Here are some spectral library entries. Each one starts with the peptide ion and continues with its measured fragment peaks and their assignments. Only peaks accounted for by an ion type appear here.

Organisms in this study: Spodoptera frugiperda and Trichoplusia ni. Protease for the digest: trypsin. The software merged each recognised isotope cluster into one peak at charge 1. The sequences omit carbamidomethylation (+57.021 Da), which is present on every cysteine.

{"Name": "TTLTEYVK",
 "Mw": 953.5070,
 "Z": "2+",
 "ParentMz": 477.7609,
 "mz": [129.102, 130.087, 136.076, 147.112, 175.106, 185.091, 203.103, 246.181, 298.177, 394.160, 409.243, 418.724, 538.289, 639.334, 752.419, 853.466],
 "intensity": [34, 28, 3, 13, 30, 12, 23, 11, 8, 12, 13, 3, 12, 64, 100, 18],
 "annotation": ["y1-H2O", "y1-NH3", "Imm-Y", "y1", "a2", "b2-H2O", "b2", "y2", "b3-H2O", "internal TEY", "y3", "y7-NH3^2+", "y4", "y5", "y6", "y7"]}
Posterior probability: 99%

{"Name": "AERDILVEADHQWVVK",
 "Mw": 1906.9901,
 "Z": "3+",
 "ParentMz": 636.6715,
 "mz": [129.102, 130.086, 147.113, 159.092, 173.129, 246.181, 472.220, 531.330, 585.302, 680.334, 698.385, 796.449, 797.452, 872.450, 911.471, 926.503, 982.518, 997.529, 1112.553, 1249.621, 1377.677, 1535.770, 1563.759, 1662.825, 1761.897, 1907.998],
 "intensity": [25, 19, 45, 10, 18, 18, 4, 8, 19, 7, 51, 23, 32, 3, 9, 21, 12, 7, 58, 29, 100, 28, 58, 45, 12, 69],
 "annotation": ["y1-H2O", "y1-NH3", "y1", "Imm-W", "y3^2+", "y2", "b4", "y4", "b5", "b12-H2O^2+", "b6", "y6", "b7", "b15-H2O^2+", "y7", "b8", "y8", "b9", "b10", "b11", "b12", "a13", "b13", "b14", "b15", "p"]}
Posterior probability: 99%